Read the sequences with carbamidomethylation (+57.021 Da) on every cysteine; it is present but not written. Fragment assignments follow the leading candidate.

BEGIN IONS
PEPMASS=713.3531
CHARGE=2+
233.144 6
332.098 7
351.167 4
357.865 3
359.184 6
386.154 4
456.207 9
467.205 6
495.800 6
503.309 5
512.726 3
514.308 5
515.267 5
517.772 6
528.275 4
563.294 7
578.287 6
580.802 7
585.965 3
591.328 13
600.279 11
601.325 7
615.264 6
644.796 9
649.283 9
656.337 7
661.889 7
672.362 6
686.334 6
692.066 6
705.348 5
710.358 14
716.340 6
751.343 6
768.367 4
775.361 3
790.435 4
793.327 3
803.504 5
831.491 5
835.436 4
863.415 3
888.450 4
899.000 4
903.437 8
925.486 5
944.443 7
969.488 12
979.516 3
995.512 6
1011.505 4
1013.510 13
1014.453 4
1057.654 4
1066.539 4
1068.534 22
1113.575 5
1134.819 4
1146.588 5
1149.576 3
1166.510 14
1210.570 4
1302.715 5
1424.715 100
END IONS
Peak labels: y5 (563.294), y6 (710.358), y8 (1011.505), y9 (1068.534), b6 (716.340), b7 (863.415), b10 (1166.510)
Candidate: EDLGSK[+86.0368]FGMDLK
Conf.: 0.35

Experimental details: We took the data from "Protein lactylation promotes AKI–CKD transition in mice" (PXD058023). Organism of origin: Mus musculus. Sample details: material: kidney. Protein digestion was performed with trypsin. The mass spectrometer used for acquisition was timsTOF Pro. Fragment m/z values are singly charged equivalents where a charge could be assigned, and as recorded otherwise.